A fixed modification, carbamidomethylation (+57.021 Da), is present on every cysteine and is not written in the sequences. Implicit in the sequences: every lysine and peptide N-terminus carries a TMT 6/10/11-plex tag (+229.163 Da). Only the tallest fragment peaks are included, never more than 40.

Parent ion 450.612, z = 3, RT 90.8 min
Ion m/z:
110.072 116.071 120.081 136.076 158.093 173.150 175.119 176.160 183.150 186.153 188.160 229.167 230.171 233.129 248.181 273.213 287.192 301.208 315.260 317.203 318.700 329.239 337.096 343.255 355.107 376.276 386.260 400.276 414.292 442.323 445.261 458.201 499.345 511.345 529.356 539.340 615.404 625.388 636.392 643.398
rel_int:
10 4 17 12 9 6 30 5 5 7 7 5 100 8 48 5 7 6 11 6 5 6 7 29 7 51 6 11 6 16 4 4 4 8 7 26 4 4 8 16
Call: LVSNAPYK (0.99)
Modifications: only the fixed ones | Chemical formula: C57[13C]8H106N12[15N]2O16 | Intensity explained: 55% | Cleavages seen: 7 of 7 | Neutral mass: 1348.814 Da | Order taken from the database: none
Peak annotations:
y1: 376.276
y2: 539.340
y3: 636.392
y3 2+: 318.700
b1: 343.255
b2: 442.323
b3: 529.356
b4: 643.398
b3-H2O: 511.345
b4-H2O: 625.388
a1: 315.260
a4: 615.404
immonium Y: 136.076
cleaved tag: 230.171

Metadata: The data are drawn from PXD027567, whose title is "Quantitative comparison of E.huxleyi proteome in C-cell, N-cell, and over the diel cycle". Organism: Emiliania huxleyi. Peptides were generated by digestion with trypsin. Acquisition details: instrument Q Exactive HF, fragmentation HCD.